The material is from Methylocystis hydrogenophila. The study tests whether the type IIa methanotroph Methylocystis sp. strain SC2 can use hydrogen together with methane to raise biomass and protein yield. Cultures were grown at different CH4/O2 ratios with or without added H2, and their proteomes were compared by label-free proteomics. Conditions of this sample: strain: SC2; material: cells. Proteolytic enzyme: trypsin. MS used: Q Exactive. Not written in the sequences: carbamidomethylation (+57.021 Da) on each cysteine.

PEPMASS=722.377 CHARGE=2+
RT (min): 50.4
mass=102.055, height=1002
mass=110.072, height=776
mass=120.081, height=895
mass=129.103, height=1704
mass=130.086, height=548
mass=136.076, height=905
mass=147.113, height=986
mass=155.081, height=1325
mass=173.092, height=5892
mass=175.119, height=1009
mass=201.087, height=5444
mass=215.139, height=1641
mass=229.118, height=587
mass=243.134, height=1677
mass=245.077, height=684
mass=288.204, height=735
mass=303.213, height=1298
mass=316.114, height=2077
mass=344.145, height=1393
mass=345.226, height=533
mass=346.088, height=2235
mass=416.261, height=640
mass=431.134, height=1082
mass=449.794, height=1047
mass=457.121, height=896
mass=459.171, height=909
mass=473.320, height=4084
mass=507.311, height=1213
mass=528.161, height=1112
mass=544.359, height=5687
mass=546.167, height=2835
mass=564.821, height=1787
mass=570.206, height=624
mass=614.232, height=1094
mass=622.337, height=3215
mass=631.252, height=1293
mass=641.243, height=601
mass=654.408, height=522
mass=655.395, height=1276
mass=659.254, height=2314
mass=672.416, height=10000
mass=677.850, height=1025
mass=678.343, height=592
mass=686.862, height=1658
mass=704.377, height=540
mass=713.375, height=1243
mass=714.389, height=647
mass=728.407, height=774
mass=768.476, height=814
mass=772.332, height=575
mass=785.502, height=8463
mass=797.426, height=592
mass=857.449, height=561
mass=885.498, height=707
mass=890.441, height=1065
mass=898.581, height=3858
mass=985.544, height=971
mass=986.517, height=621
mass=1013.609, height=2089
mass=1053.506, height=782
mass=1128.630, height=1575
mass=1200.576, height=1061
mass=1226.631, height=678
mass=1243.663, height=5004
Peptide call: AEDDDLLQAGLRK - almost certain, 99%
PTMs: none | Elemental formula: C60H102N18O23 | Calculated monoisotopic mass: 1442.7365 Da | Explained intensity: 78% | Precursor neutral mass: 1442.739 Da
Annotated peaks: 102.055 [imm(E)], 129.103 [y1-H2O], 130.086 [y1-NH3], 147.113 [y1], 173.092 [a2], 201.087 [b2], 229.118 [internal DL], 245.077 [internal ED], 303.213 [y2], 316.114 [b3], 344.145 [internal DDL], 346.088 [internal DDD], 449.794 [y8 2+], 459.171 [internal DDDL], 473.320 [y4], 507.311 [y9 2+], 528.161 [b5-H2O], 544.359 [y5], 546.167 [b5], 564.821 [y10 2+], 622.337 [y11 2+], 641.243 [b6-H2O], 655.395 [y6-NH3], 659.254 [b6], 672.416 [y6], 677.850 [y12-H2O 2+], 678.343 [y12-NH3 2+], 686.862 [y12 2+], 713.375 [precursor-H2O 2+], 768.476 [y7-NH3], 772.332 [b7], 785.502 [y7], 898.581 [y8], 1013.609 [y9], 1128.630 [y10], 1226.631 [y11-NH3], 1243.663 [y11]